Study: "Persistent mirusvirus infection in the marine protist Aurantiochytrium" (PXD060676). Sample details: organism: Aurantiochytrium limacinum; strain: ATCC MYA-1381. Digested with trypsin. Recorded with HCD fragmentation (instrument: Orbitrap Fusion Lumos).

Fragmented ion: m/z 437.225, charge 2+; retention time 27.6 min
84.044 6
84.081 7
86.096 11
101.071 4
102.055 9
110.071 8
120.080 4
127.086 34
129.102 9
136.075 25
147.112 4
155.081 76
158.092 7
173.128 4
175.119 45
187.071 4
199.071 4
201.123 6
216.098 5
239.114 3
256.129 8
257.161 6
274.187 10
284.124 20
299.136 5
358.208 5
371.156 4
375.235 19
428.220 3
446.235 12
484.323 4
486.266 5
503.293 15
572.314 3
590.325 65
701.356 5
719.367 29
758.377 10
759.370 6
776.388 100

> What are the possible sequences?
PGESQTVR
Chance of being right: 0.99

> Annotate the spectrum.
immonium E-H2O 84.044
immonium Q 101.071
immonium E 102.055
a2+ 127.086
b2+ 155.081
y1-NH3+ 158.092
internal TV-CO 173.128
y1+ 175.119
internal GE 187.071
internal TV 201.123
internal SQ 216.098
a3+ 256.129
y2-NH3+ 257.161
y2+ 274.187
b3+ 284.124
y3-NH3+ 358.208
b4+ 371.156
y3+ 375.235
parent-H2O++ 428.220
y4-NH3+ 486.266
y4+ 503.293
y5-H2O+ 572.314
y5+ 590.325
y6-H2O+ 701.356
y6+ 719.367
y7-H2O+ 758.377
y7+ 776.388

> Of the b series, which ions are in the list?
b2, b3 and b4.

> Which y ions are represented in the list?
y1, y2, y3, y4, y5, y6 and y7.

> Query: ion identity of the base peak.
m/z 776.388: y7+, the last 7 residues (GESQTVR), charge 1+.